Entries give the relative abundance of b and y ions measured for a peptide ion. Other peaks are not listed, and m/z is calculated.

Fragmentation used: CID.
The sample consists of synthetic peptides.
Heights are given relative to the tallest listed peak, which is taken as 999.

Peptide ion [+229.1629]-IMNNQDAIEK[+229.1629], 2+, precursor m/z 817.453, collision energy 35
343.254 (210) "b1"
376.276 (315) "y1"
474.295 (184) "b2"
505.318 (315) "y2"
588.338 (79) "b3"
618.402 (158) "y3"
689.440 (999) "y4"
702.381 (105) "b4"
804.466 (131) "y5"
830.439 (105) "b5"
932.525 (105) "y6"
945.466 (841) "b6"
1016.503 (158) "b7"
1046.568 (105) "y7"
1129.587 (237) "b8"
1160.611 (158) "y8"
1258.630 (289) "b9"
1291.651 (315) "y9"

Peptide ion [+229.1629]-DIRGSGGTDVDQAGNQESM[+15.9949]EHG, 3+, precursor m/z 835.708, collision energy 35
345.197 (136) "b1"
487.267 (23) "b8^2+"
544.780 (704) "b9^2+"
576.208 (68) "y5"
594.315 (68) "b10^2+"
651.828 (999) "b11^2+"
705.251 (45) "y6"
715.857 (272) "b12^2+"
751.376 (204) "b13^2+"
758.436 (23) "b5"
766.800 (23) "y14^2+"
779.887 (136) "b14^2+"
817.323 (114) "y15^2+"
900.937 (114) "b16^2+"
947.352 (45) "y8"
965.459 (204) "b17^2+"
1004.374 (91) "y9"
1008.975 (91) "b18^2+"
1075.411 (45) "y10"
1080.964 (91) "y21^2+"
1082.492 (114) "b19^2+"
1088.553 (45) "b9"
1147.014 (227) "b20^2+"
1187.622 (68) "b10"
1203.469 (68) "y11"
1302.649 (45) "b11"
1318.496 (23) "y12"
1417.565 (68) "y13"

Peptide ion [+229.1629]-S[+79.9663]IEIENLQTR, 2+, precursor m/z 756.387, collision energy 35
276.167 (70) "y2"
316.180 (30) "y5^2+"
380.701 (10) "y6^2+"
397.169 (440) "b1"
404.225 (140) "y3"
437.243 (10) "y7^2+"
501.764 (40) "y8^2+"
510.253 (60) "b2"
517.309 (160) "y4"
558.306 (20) "y9^2+"
631.352 (919) "y5"
639.295 (509) "b3"
760.395 (819) "y6"
873.479 (869) "y7"
881.422 (509) "b5"
995.465 (150) "b6"
1002.521 (819) "y8"
1108.549 (140) "b7"
1115.605 (999) "y9"
1236.607 (110) "b8"
1337.655 (100) "b9"

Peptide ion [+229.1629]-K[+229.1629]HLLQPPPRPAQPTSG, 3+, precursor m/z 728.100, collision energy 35
294.218 (30) "b1^2+"
361.172 (60) "y4"
362.747 (270) "b2^2+"
419.289 (430) "b3^2+"
475.831 (569) "b4^2+"
504.267 (60) "y10^2+"
539.860 (999) "b5^2+"
552.793 (260) "y11^2+"
560.267 (10) "y6"
587.428 (100) "b1"
588.387 (90) "b6^2+"
616.823 (20) "y12^2+"
636.913 (20) "b7^2+"
657.320 (40) "y7"
685.440 (40) "b8^2+"
763.490 (40) "b9^2+"
798.436 (10) "y15^2+"
812.017 (10) "b10^2+"
813.421 (10) "y8"
837.571 (40) "b3"
847.535 (60) "b11^2+"
910.474 (80) "y9"
911.564 (420) "b12^2+"
950.655 (100) "b4"
960.091 (10) "b13^2+"
1007.527 (200) "y10"
1010.615 (30) "b14^2+"
1078.714 (230) "b5"
1104.580 (799) "y11"
1232.638 (80) "y12"
1345.722 (90) "y13"
1458.806 (10) "y14"

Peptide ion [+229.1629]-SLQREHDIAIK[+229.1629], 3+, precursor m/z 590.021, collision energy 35
317.202 (10) "b1"
357.727 (30) "b4^2+"
376.276 (200) "y1"
394.758 (30) "y5^2+"
422.248 (40) "b5^2+"
430.286 (20) "b2"
463.287 (30) "y6^2+"
489.360 (110) "y2"
490.777 (100) "b6^2+"
527.808 (30) "y7^2+"
548.291 (999) "b7^2+"
558.345 (210) "b3"
560.397 (190) "y3"
604.833 (80) "b8^2+"
605.859 (30) "y8^2+"
640.351 (120) "b9^2+"
669.888 (20) "y9^2+"
673.481 (410) "y4"
696.893 (130) "b10^2+"
714.446 (10) "b4"
726.430 (40) "y10^2+"
788.508 (100) "y5"
925.567 (30) "y6"
1054.609 (10) "y7"
1095.574 (10) "b7"

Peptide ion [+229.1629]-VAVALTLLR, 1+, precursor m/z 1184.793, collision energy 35
329.239 (26) "b1"
400.276 (363) "b2"
401.287 (78) "y3"
499.344 (661) "b3"
502.335 (65) "y4"
570.381 (921) "b4"
615.419 (26) "y5"
683.465 (960) "b5"
686.456 (65) "y6"
784.513 (999) "b6"
785.524 (337) "y7"
856.561 (78) "y8"
897.597 (493) "b7"
1010.681 (804) "b8"

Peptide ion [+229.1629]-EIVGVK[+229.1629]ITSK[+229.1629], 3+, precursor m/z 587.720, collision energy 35
359.213 (350) "b1"
376.276 (160) "y1"
463.308 (220) "y2"
472.297 (320) "b2"
517.852 (300) "y5^2+"
542.860 (939) "b6^2+"
564.355 (430) "y3"
567.387 (140) "y6^2+"
571.365 (280) "b3"
595.897 (280) "y7^2+"
599.402 (320) "b7^2+"
628.387 (280) "b4"
645.431 (659) "y8^2+"
649.926 (290) "b8^2+"
677.440 (340) "y4"
693.442 (90) "b9^2+"
701.974 (999) "y9^2+"
727.455 (180) "b5"
1034.697 (90) "y5"
1084.713 (10) "b6"
1133.766 (30) "y6"
1190.787 (20) "y7"

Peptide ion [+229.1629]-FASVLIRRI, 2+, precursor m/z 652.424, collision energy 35
288.203 (20) "y2"
377.239 (30) "b1"
448.276 (20) "b2"
508.826 (60) "b7^2+"
535.308 (20) "b3"
557.388 (40) "y4"
586.877 (999) "b8^2+"
634.376 (60) "b4"
747.460 (40) "b5"
860.544 (40) "b6"
927.610 (10) "y8"
1016.645 (90) "b7"

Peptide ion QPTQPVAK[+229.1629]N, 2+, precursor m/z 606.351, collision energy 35
226.119 (10) "b2"
327.166 (110) "b3"
379.242 (230) "y5^2+"
443.271 (40) "y6^2+"
455.225 (70) "b4"
490.319 (420) "y2"
493.795 (160) "y7^2+"
540.324 (210) "b8^2+"
542.322 (70) "y8^2+"
552.278 (140) "b5"
561.356 (769) "y3"
651.346 (10) "b6"
660.424 (60) "y4"
722.383 (20) "b7"
757.477 (999) "y5"
885.536 (20) "y6"
986.583 (50) "y7"
1079.641 (10) "b8"

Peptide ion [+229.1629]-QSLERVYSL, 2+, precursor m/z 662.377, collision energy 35
219.134 (80) "y2"
358.229 (370) "b1"
382.197 (30) "y3"
422.248 (539) "b5^2+"
440.250 (10) "y7^2+"
445.261 (210) "b2"
471.782 (230) "b6^2+"
481.266 (30) "y4"
483.766 (10) "y8^2+"
553.314 (829) "b7^2+"
558.345 (350) "b3"
596.830 (999) "b8^2+"
637.367 (579) "y5"
687.387 (579) "b4"
766.409 (140) "y6"
843.489 (50) "b5"
879.493 (140) "y7"
942.557 (50) "b6"
966.525 (639) "y8"
1105.620 (60) "b7"
1192.652 (10) "b8"

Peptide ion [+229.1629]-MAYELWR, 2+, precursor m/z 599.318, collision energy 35
175.119 (90) "y1"
361.198 (170) "y2"
432.248 (220) "b2"
474.282 (509) "y3"
603.325 (10) "y4"
724.354 (779) "b4"
766.388 (130) "y5"
837.425 (999) "y6"
1023.517 (200) "b6"

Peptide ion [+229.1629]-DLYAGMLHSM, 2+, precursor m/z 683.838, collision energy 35
237.090 (10) "y2"
338.151 (10) "y6^2+"
345.197 (30) "b1"
374.149 (160) "y3"
458.281 (30) "b2"
487.233 (50) "y4"
565.797 (979) "b8^2+"
609.313 (999) "b9^2+"
618.274 (140) "y5"
621.345 (70) "b3"
692.382 (40) "b4"
746.332 (20) "y7"
749.403 (100) "b5"
880.444 (320) "b6"
909.396 (10) "y8"
993.528 (829) "b7"
1022.480 (20) "y9"
1130.587 (20) "b8"